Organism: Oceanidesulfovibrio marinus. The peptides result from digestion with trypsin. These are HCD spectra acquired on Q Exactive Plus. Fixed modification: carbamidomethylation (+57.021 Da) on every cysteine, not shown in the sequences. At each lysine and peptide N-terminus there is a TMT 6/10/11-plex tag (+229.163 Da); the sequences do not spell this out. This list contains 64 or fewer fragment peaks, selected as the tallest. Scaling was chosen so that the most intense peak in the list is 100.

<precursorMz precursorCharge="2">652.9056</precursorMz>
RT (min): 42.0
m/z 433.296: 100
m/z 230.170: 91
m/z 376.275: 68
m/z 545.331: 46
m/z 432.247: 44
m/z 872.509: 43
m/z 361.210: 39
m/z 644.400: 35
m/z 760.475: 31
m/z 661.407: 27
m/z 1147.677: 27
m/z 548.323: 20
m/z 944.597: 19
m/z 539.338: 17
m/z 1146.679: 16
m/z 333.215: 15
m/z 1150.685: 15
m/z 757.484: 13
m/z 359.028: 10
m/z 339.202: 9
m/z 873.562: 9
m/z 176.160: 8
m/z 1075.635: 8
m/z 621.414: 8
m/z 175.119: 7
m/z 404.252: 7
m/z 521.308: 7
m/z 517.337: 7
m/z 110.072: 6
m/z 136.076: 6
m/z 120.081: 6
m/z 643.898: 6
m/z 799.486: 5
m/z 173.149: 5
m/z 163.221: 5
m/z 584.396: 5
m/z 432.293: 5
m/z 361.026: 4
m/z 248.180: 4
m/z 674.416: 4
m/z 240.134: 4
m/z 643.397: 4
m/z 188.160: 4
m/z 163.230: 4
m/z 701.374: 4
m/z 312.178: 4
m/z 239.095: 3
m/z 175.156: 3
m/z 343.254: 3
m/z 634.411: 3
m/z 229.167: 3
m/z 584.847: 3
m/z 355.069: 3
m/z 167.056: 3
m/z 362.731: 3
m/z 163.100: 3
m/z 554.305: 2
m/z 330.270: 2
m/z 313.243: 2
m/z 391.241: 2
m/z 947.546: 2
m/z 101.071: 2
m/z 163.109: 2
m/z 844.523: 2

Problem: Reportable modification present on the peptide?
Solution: No, nothing to report.

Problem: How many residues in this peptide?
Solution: It contains 8 residues.

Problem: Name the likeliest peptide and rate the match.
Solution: MAIVLDGK, probability 0.99

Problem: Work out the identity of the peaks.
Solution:
230.170  tag ion
333.215  a1
361.210  b1
376.275  y1
404.252  a2
432.247  b2
433.296  y2
517.337  a3
545.331  b3
548.323  y3
643.397  y4-H2O
643.898  precursor-H2O^2
644.400  b4
661.407  y4
757.484  b5
760.475  y5
872.509  b6
873.562  y6
944.597  y7

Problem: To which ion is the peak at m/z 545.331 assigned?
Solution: That's b3 at m/z 545.331, in other words the first 3 residues (MAI), charge 1+.

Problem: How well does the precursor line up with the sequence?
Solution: Using the theoretical m/z of 652.9042, one obtains an error of +2.1 ppm.